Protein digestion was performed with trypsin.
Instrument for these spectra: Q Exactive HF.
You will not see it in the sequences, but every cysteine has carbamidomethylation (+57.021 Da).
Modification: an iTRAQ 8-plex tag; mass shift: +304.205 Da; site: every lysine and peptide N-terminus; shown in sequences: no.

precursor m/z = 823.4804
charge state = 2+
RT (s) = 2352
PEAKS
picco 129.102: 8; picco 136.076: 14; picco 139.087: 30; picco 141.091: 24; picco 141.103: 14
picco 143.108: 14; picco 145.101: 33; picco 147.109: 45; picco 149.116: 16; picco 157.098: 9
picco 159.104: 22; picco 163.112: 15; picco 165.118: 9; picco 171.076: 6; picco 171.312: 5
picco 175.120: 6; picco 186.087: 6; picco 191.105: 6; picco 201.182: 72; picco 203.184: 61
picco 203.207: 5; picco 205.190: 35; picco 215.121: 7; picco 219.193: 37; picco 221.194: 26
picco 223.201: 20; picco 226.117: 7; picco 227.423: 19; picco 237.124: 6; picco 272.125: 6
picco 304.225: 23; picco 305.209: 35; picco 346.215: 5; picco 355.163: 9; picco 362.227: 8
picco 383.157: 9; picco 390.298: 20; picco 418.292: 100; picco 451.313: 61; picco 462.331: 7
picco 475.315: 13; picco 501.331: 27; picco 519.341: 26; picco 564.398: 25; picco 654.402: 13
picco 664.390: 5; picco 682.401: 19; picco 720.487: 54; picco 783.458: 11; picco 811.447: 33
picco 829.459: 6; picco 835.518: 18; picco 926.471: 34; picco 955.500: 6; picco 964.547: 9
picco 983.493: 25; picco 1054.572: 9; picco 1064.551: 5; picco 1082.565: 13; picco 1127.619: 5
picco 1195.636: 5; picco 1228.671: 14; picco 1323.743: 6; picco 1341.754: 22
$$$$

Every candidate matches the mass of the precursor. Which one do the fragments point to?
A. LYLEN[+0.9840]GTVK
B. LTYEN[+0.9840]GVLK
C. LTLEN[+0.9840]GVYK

B - LTYEN[+0.9840]GVLK.

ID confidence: secure
Identified fragments: 418.292 b1, 451.313 y1, 720.487 y4, 305.209 tag ion, 926.471 b5, 811.447 b4, 501.331 b2-18, 519.341 b2, 983.493 b6, 564.398 y2, 390.298 a1, 682.401 b3, 835.518 y5, 1228.671 y8, 136.076 imm. Y, 1082.565 b7, 654.402 a3, 157.098 internal GV, 1054.572 a7, 964.547 y6, 129.102 internal GV-28, 272.125 internal N[+0.9840]GV, 955.500 a6, 664.390 b3-18, 1195.636 b8, 1127.619 y7, 1064.551 b7-18